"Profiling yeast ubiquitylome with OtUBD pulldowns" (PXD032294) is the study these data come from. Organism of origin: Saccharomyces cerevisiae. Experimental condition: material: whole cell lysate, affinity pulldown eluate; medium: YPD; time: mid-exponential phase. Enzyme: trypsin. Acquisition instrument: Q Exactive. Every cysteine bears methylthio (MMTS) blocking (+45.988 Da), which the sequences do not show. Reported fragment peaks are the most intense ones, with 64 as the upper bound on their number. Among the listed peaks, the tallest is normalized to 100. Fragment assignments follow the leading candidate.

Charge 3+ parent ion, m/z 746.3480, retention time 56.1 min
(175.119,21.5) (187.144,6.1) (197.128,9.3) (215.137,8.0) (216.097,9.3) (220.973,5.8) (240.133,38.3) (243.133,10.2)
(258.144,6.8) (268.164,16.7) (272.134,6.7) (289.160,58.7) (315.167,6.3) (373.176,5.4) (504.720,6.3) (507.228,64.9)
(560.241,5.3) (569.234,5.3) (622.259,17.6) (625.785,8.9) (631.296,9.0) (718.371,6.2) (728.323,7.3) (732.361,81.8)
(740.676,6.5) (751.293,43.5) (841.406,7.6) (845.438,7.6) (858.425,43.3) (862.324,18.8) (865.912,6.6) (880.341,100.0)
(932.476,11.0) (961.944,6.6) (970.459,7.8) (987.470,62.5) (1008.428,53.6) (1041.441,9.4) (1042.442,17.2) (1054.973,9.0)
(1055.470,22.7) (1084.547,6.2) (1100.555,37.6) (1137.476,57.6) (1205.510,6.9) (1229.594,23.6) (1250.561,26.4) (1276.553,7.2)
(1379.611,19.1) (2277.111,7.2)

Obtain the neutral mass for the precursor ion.
2236.022 Da, obtained as 3 × (m/z − 1.00728).

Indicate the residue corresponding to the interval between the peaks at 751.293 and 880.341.
The gap comes to 129.048. The residue that fits is glutamate (E), residue mass 129.043.

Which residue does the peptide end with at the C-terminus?
Arginine (R).

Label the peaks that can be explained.
175.119,y1
289.160,y2
507.228,y3
622.259,y4
751.293,y5
880.341,y6
1008.428,y7
504.720,y7^2
1137.476,y8
569.234,y8^2
1250.561,y9
625.785,y9^2
1379.611,y10
961.944,y15^2
1054.973,y17^2
315.167,b3
631.296,b6
373.176,b7^2
858.425,b8
987.470,b9
1100.555,b10
1229.594,b11
865.912,b15^2
272.134,y2-NH3
862.324,y6-H2O
560.241,y8-H2O^2
728.323,b7-NH3
841.406,b8-NH3
970.459,b9-NH3
740.676,p-NH3^3
215.137,internal IE-CO
216.097,internal SQ
240.133,internal EK-H2O
243.133,internal IE
258.144,internal EK

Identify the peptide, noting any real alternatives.
1. KGESQTNIEIEKEEDW[Dioxidation]NR, probability 0.90

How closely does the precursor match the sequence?
Error in ppm: -1.0 (calculated m/z 746.3487).

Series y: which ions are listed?
y1, y2, y3, y4, y5, y6, y7, y8, y9, y10, y15 and y17.

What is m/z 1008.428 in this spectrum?
m/z 1008.428 is labelled y7, which refers to the last 7 residues (KEEDWNR), charge 1+.

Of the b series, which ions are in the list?
b3, b6, b7, b8, b9, b10, b11 and b15.